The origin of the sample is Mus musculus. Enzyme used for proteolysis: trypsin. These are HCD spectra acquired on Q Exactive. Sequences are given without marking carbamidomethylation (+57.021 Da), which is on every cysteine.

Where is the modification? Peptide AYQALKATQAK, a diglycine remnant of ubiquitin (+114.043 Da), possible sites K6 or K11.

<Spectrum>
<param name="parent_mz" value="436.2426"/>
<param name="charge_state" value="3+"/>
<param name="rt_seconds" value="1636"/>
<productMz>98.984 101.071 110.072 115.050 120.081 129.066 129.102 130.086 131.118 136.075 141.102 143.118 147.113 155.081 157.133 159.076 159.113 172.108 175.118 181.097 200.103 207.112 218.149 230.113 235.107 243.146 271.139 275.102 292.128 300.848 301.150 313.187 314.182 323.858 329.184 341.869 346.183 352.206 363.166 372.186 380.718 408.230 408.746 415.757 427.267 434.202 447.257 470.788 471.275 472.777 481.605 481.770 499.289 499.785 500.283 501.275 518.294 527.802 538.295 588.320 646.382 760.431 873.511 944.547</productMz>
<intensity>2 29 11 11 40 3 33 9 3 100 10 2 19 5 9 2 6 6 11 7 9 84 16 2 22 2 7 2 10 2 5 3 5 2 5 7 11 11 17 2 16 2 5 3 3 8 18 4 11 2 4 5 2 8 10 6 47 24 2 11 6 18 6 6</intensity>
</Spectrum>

K6 is the site: AYQALK[GG]ATQAK. The observation of y1 at 147.113, y4 at 447.257 and y5 at 518.294 is consistent with K6 and inconsistent with K11.

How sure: high
Fragment ions:
ion	m/z
immonium Q	101.071
y1-H2O	129.102
y1-NH3	130.086
immonium Y	136.075
y1	147.113
int QA-CO	172.108
int QA	200.103
a2	207.112
y2	218.149
int TQ	230.113
b2	235.107
int YQ	292.128
int ATQ	301.150
int QAL	313.187
int K[GG]A	314.182
y3-NH3	329.184
b3	363.166
int ATQA	372.186
y6++	380.718
int ALK[GG]	427.267
b4	434.202
y4	447.257
y8++	472.777
y5-H2O	500.283
y5	518.294
y9-H2O++	527.802
y6	760.431
y7	873.511
y8	944.547